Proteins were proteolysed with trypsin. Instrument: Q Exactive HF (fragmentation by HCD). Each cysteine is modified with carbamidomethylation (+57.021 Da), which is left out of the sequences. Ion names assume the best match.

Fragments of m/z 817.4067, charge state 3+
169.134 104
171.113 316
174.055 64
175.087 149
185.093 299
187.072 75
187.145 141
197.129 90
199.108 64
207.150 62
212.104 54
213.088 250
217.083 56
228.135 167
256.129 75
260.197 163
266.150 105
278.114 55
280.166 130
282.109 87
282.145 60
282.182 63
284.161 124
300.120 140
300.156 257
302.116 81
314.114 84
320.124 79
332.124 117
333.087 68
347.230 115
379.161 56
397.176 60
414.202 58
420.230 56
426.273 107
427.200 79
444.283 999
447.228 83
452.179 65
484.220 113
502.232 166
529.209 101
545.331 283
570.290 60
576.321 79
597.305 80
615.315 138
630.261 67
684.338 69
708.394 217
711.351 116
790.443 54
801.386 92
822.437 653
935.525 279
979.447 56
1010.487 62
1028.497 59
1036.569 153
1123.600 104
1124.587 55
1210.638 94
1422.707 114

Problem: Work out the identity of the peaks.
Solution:
| m/z | ion |
|---|---|
| 260.20 | y2 |
| 347.23 | y3 |
| 444.28 | y4 |
| 545.33 | y5 |
| 708.39 | y6 |
| 822.44 | y7 |
| 935.53 | y8 |
| 1036.57 | y9 |
| 1123.60 | y10 |
| 1210.64 | y11 |
| 1422.71 | y13 |
| 171.11 | b2 |
| 300.16 | b3 |
| 502.23 | b4 |
| 615.32 | b5 |
| 801.39 | b7 |
| 426.27 | y4-H2O |
| 282.15 | b3-H2O |
| 484.22 | b4-H2O |
| 597.31 | b5-H2O |
| 185.09 | PS internal |
| 187.07 | GE internal |
| 199.11 | TP internal |
| 212.10 | NP internal |
| 213.09 | PD internal |
| 228.14 | IN internal |
| 278.11 | NY internal |
| 282.11 | PDS-H2O internal |
| 300.12 | PDS internal |
| 314.11 | EW[Oxidation]-H2O internal |
| 332.12 | EW[Oxidation] internal |
| 379.16 | NYT internal |
| 414.20 | GEIN internal |

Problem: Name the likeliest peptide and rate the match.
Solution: GLEW[Oxidation]IGEINPDSSTINYTPSLK
Conf.: fairly confident, 90%

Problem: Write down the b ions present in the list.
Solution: b2, b3, b4, b5 and b7.

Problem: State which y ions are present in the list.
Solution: y2, y3, y4, y5, y6, y7, y8, y9, y10, y11 and y13.

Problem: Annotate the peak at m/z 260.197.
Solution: The ion y2 gives the peak at m/z 260.197; it corresponds to the last 2 residues (LK), charge 1+.